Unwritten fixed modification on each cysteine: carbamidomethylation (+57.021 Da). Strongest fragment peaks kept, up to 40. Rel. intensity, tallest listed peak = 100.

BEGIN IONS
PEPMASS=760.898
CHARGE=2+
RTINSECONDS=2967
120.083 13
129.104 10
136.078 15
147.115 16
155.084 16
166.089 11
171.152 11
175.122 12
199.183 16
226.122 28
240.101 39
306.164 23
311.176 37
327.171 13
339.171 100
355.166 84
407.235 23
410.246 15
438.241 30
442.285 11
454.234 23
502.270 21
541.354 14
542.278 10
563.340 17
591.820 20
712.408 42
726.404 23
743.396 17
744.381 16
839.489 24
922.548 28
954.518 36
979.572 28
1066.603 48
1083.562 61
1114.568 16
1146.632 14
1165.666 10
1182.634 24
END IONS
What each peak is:
147.115  y1 +K
407.235  y3 +PY
563.340  y4 +R
726.404  y5 +Y
839.489  y6 +L
954.518  y7 +D
1083.562  y8 +E
1182.634  y9 +V
591.820  y9++
240.101  b2 +(-17.03)-QQ
339.171  b3 +V
438.241  b4 +V
1114.568  b9
129.104  y1-H2O
311.176  a3
410.246  a4
136.078  immonium Y
Peptide candidates: {"(-17.03)-QQVVEDLYRPYK": "90%"}
PTMs: cyclisation to pyroglutamate on the N-terminus
Monoisotopic mass: 1519.7671 Da
Matched intensity: 50%
Bond coverage: 9 of 11
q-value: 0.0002
Taxon: Brochothrix thermosphacta
Precursor neutral mass: 1519.781 Da
Residues whose order the peaks leave open: Q1-Q2, P10-Y11

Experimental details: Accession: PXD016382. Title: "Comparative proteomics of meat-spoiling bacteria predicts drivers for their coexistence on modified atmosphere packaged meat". Sample details: material: bacterial cells; medium: meat simulation medium; time: exponential growth phase. Protease: trypsin. Instrument and fragmentation method: Q Exactive HF-X, HCD.